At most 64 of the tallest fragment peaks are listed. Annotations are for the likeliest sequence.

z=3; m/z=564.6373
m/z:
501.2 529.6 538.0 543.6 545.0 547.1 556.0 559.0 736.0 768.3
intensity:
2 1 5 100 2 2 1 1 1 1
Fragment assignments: no ion series assigned
Best hit: (tmt)-GRPGPVAGHSQM(ox)PR
Certainty: 60%
Not ruled out: n/a
Observed mass: 1690.890 Da

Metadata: Sample: Mus musculus. The protease here was trypsin. The instrument was Orbitrap Fusion Lumos, and the fragmentation method was CID. Expect fragment mass errors of up to 0.5 m/z.